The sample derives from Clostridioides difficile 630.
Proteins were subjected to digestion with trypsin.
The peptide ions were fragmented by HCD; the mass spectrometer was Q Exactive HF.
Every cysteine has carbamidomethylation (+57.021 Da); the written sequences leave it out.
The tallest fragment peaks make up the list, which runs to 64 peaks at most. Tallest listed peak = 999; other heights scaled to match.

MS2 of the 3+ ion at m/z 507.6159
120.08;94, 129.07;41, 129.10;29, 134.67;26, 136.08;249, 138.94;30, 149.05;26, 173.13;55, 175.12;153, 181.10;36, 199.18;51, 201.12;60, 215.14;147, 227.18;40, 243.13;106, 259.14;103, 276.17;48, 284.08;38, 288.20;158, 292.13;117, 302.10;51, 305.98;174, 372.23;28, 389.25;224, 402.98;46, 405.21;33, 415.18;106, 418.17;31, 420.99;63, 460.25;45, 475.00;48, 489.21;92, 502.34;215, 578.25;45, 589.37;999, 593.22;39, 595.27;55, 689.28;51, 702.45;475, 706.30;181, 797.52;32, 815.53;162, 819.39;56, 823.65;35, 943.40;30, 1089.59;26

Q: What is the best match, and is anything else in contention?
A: IEGDYQLLSLITR (prob. 0.99)

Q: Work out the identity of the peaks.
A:
175.12	y1
276.17	y2
389.25	y3
502.34	y4
589.37	y5
702.45	y6
815.53	y7
243.13	b2
415.18	b4
578.25	b5
706.30	b6
819.39	b7
259.14	y2-NH3
372.23	y3-NH3
797.52	y7-H2O
689.28	b6-NH3
215.14	a2
173.13	int(LS-CO)
199.18	int(LL-CO)
201.12	int(LS)
227.18	int(LL)
292.13	int(YQ)
302.10	int(EGD)
405.21	int(YQL)
136.08	imm(Y)